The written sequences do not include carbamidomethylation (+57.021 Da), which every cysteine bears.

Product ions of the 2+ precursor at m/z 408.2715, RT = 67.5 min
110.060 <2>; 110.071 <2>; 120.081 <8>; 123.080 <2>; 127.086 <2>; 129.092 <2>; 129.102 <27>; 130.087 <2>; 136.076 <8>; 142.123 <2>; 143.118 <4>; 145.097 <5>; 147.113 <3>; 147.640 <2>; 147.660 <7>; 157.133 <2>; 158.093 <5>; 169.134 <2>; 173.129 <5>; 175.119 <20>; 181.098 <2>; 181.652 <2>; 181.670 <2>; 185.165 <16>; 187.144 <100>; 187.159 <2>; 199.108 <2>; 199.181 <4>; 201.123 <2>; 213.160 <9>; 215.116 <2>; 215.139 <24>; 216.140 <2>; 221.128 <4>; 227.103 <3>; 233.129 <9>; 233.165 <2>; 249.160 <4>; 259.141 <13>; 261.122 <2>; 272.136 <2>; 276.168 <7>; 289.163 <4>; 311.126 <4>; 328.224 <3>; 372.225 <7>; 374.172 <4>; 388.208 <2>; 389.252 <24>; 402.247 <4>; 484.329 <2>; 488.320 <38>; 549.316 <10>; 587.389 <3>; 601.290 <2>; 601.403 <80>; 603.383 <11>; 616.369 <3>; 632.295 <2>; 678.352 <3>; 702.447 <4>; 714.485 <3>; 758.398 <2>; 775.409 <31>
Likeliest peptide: TLLVITR (0.99)
Calculated monoisotopic mass: 814.5276 Da
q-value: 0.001
Residues whose order the peaks leave open: none
Ions assigned: 187.14 a2, 601.40 y5, 488.32 y4, 215.14 b2, 389.25 y3, 175.12 y1, 185.17 LV-CO internal, 259.14 y2-NH3, 213.16 LV internal, 372.23 y3-NH3, 276.17 y2, 158.09 y1-NH3, 328.22 b3, 714.49 y6

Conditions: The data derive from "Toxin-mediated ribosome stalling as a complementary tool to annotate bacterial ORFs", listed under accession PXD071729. The biological source of the sample is Mycobacterium tuberculosis H37Rv. Protein cleavage by trypsin. Recorded on Orbitrap Eclipse.